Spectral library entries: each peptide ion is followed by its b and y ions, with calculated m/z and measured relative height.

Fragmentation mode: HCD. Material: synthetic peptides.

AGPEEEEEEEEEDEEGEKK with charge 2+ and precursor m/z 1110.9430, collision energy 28
	(147.113 50) "y1"
	(226.119 40) "b3"
	(275.208 210) "y2"
	(355.161 120) "b4"
	(461.272 260) "y4"
	(484.204 170) "b5"
	(590.314 150) "y5"
	(613.246 180) "b6"
	(719.357 320) "y6"
	(742.289 230) "b7"
	(834.384 200) "y7"
	(869.345 40) "y14^2"
	(871.332 210) "b8"
	(933.866 170) "y15^2"
	(963.427 250) "y8"
	(1000.374 180) "b9"
	(1046.914 999) "y17^2"
	(1075.424 320) "y18^2"
	(1092.469 240) "y9"
	(1129.417 150) "b10"
	(1221.512 270) "y10"
	(1258.459 80) "b11"
	(1350.554 240) "y11"
	(1387.502 70) "b12"
	(1479.597 190) "y12"
	(1502.529 80) "b13"
	(1608.640 100) "y13"
	(1631.572 20) "b14"
	(1737.682 30) "y14"

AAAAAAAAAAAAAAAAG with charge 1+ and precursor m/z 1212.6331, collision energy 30
	(214.119 40) "b3"
	(285.156 80) "b4"
	(356.193 220) "b5"
	(427.230 460) "b6"
	(498.267 809) "b7"
	(569.304 829) "b8"
	(640.341 999) "b9"
	(711.378 939) "b10"
	(782.416 699) "b11"
	(853.453 480) "b12"
	(924.490 220) "b13"
	(995.527 50) "b14"

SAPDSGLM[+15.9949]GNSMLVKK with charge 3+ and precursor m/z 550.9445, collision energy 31
	(147.113 209) "y1"
	(159.076 403) "b2"
	(256.129 129) "b3"
	(275.208 306) "y2"
	(353.220 32) "y6^2"
	(374.276 113) "y3"
	(438.752 81) "y8^2"
	(487.360 145) "y4"
	(512.270 81) "y9^2"
	(597.323 113) "y11^2"
	(618.401 97) "y5"
	(640.839 483) "y12^2"
	(698.352 467) "y13^2"
	(705.433 193) "y6"
	(746.879 999) "y14^2"
	(819.476 32) "y7"
	(876.497 274) "y8"
	(1023.533 113) "y9"

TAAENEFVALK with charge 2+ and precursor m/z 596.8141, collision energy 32
	(147.113 150) "y1"
	(173.092 999) "b2"
	(244.129 210) "b3"
	(260.197 110) "y2"
	(331.234 320) "y3"
	(373.172 20) "b4"
	(430.302 140) "y4"
	(510.772 10) "y9^2"
	(577.371 150) "y5"
	(616.257 10) "b6"
	(706.413 80) "y6"
	(820.456 240) "y7"
	(949.499 170) "y8"
	(1020.536 360) "y9"
	(1091.573 30) "y10"

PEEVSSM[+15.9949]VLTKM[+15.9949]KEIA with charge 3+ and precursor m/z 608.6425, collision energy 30
	(203.139 110) "y2"
	(227.103 330) "b2"
	(356.145 190) "b3"
	(368.207 10) "y6^2"
	(418.731 20) "y7^2"
	(455.214 80) "b4"
	(460.277 30) "y4"
	(475.273 30) "y8^2"
	(542.246 30) "b5"
	(598.325 30) "y10^2"
	(607.312 50) "y5"
	(609.308 999) "b11^2"
	(629.278 20) "b6"
	(641.841 40) "y11^2"
	(685.357 90) "y12^2"
	(734.891 90) "y13^2"
	(735.407 100) "y6"
	(746.873 50) "b13^2"
	(776.313 110) "b7"
	(799.412 190) "y14^2"
	(811.394 70) "b14^2"
	(836.455 90) "y7"
	(863.934 120) "y15^2"
	(875.382 80) "b8"
	(949.539 40) "y8"